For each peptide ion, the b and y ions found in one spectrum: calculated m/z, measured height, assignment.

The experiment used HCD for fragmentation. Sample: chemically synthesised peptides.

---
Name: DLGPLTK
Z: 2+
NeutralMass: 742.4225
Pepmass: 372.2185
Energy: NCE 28
mz: [515.319, 458.297, 361.245, 314.705, 286.140, 248.160, 229.652, 229.118, 147.113]
intensity: [1000, 120, 30, 30, 20, 190, 40, 140, 50]
ann: ["y5", "y4", "y3", "y6(2+)", "b3", "y2", "y4(2+)", "b2", "y1"]

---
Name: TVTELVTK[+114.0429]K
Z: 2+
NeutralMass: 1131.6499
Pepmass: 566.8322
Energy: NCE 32
mz: [932.541, 831.493, 702.451, 589.367, 544.298, 490.298, 466.774, 431.214, 389.251, 351.729, 302.171, 201.123, 147.113]
intensity: [1000, 270, 620, 670, 100, 620, 60, 140, 360, 50, 130, 630, 130]
ann: ["y7", "y6", "y5", "y4", "b5", "y3", "y7(2+)", "b4", "y2", "y5(2+)", "b3", "b2", "y1"]

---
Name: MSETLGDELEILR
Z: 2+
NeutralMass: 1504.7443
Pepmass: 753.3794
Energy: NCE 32
mz: [1374.711, 1287.679, 1158.636, 1057.589, 944.505, 887.483, 772.456, 643.414, 562.254, 530.330, 449.170, 401.287, 348.122, 288.203, 219.080, 175.119]
intensity: [70, 70, 230, 330, 1000, 140, 170, 90, 10, 70, 80, 90, 50, 60, 100, 80]
ann: ["y12", "y11", "y10", "y9", "y8", "y7", "y6", "y5", "b5", "y4", "b4", "y3", "b3", "y2", "b2", "y1"]

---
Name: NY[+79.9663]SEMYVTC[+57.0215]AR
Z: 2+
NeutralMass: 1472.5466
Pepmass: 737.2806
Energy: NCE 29
mz: [1359.511, 1116.481, 1029.449, 900.407, 769.366, 705.195, 606.303, 574.154, 507.234, 445.112, 406.187, 358.080, 246.156, 175.119]
intensity: [40, 1000, 310, 550, 820, 40, 520, 220, 690, 130, 140, 560, 50, 120]
ann: ["y10", "y9", "y8", "y7", "y6", "b5", "y5", "b4", "y4", "b3", "y3", "b2", "y2", "y1"]

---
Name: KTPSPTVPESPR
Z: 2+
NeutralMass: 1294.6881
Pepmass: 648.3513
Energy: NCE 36
mz: [1167.600, 1066.553, 969.500, 882.468, 785.415, 684.367, 585.299, 584.304, 533.780, 488.246, 485.254, 441.738, 359.204, 272.172, 230.150, 175.119]
intensity: [110, 860, 250, 770, 140, 170, 1000, 40, 60, 10, 40, 400, 130, 30, 100, 20]
ann: ["y11", "y10", "y9", "y8", "y7", "y6", "y5", "y11(2+)", "y10(2+)", "y4", "y9(2+)", "y8(2+)", "y3", "y2", "b2", "y1"]

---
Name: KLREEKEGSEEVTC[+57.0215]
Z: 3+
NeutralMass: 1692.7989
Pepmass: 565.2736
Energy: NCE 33
mz: [1315.649, 1186.606, 1057.564, 970.532, 913.510, 784.468, 758.386, 707.862, 658.328, 656.373, 593.807, 529.285, 527.330, 485.769, 457.259, 398.287, 392.737, 280.096, 179.048]
intensity: [10, 10, 10, 30, 40, 50, 150, 400, 540, 70, 120, 30, 20, 20, 20, 30, 20, 510, 1000]
ann: ["b11", "b10", "b9", "b8", "b7", "b6", "b13(2+)", "b12(2+)", "b11(2+)", "b5", "b10(2+)", "b9(2+)", "b4", "b8(2+)", "b7(2+)", "b3", "b6(2+)", "y2", "y1"]

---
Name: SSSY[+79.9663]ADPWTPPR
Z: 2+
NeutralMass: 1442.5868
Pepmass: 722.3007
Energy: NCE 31
mz: [1269.530, 1182.498, 1075.377, 939.468, 868.431, 753.404, 691.197, 656.352, 576.170, 505.133, 470.272, 377.206, 369.224, 272.172, 175.119, 175.071]
intensity: [50, 70, 70, 180, 160, 1000, 110, 60, 20, 50, 190, 20, 960, 60, 190, 20]
ann: ["y10", "y9", "b9", "y8", "y7", "y6", "b6", "y5", "b5", "b4", "y4", "y6(2+)", "y3", "y2", "y1", "b2"]

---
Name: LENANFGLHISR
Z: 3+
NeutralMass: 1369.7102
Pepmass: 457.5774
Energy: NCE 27
mz: [1014.548, 996.490, 943.511, 829.468, 682.399, 629.320, 625.378, 564.799, 512.294, 507.778, 472.259, 428.214, 415.238, 375.235, 357.177, 341.703, 313.193, 262.151, 256.651, 243.134, 175.119]
intensity: [70, 10, 290, 370, 750, 360, 150, 1000, 620, 500, 430, 20, 280, 320, 70, 150, 50, 380, 150, 790, 130]
ann: ["y9", "b9", "y8", "y7", "y6", "y11(2+)", "y5", "y10(2+)", "y4", "y9(2+)", "y8(2+)", "b4", "y7(2+)", "y3", "b3", "y6(2+)", "y5(2+)", "y2", "y4(2+)", "b2", "y1"]

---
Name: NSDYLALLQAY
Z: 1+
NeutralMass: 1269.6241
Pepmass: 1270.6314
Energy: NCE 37
mz: [777.378, 664.294, 593.257, 480.173, 381.177, 317.109, 253.118, 202.082, 182.081]
intensity: [40, 270, 210, 450, 20, 990, 20, 1000, 130]
ann: ["b7", "b6", "b5", "b4", "y3", "b3", "y2", "b2", "y1"]

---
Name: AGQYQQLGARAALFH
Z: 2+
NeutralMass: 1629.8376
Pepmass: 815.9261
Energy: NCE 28
mz: [1475.775, 1374.728, 1328.707, 1215.623, 1211.664, 1144.586, 1083.606, 1073.549, 955.547, 917.448, 842.463, 789.389, 785.442, 780.408, 751.897, 738.391, 714.405, 687.867, 676.305, 664.857, 608.315, 606.336, 572.797, 558.303, 548.246, 542.307, 537.278, 487.266, 420.188, 416.229, 303.145, 257.124, 156.077, 129.066]
intensity: [490, 70, 310, 110, 140, 40, 200, 50, 220, 10, 380, 60, 60, 80, 80, 50, 70, 180, 60, 90, 140, 70, 80, 40, 70, 10, 20, 40, 130, 120, 470, 250, 1000, 20]
ann: ["b14", "y12", "b13", "b12", "y11", "b11", "y10", "b10", "y9", "b9", "y8", "b7", "y7", "y14(2+)", "y13(2+)", "b14(2+)", "y6", "y12(2+)", "b6", "b13(2+)", "b12(2+)", "y11(2+)", "b11(2+)", "y5", "b5", "y10(2+)", "b10(2+)", "y4", "b4", "y3", "y2", "b3", "y1", "b2"]

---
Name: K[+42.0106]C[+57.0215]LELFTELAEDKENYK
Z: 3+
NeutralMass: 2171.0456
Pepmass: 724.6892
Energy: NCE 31
mz: [1486.706, 1339.638, 1238.590, 1109.547, 1063.513, 1001.477, 996.463, 925.426, 921.462, 864.920, 833.423, 800.399, 796.384, 743.857, 686.354, 681.357, 670.322, 619.799, 573.270, 555.277, 553.262, 498.735, 444.228, 424.219, 331.143, 310.176, 147.113]
intensity: [100, 490, 260, 610, 130, 460, 1000, 570, 780, 400, 330, 280, 320, 350, 370, 320, 270, 100, 230, 240, 100, 250, 290, 100, 720, 90, 290]
ann: ["y12", "y11", "y10", "y9", "b8", "y16(2+)", "y8", "y7", "y15(2+)", "y14(2+)", "b6", "y13(2+)", "y6", "y12(2+)", "b5", "y5", "y11(2+)", "y10(2+)", "b4", "y9(2+)", "y4", "y8(2+)", "b3", "y3", "b2", "y2", "y1"]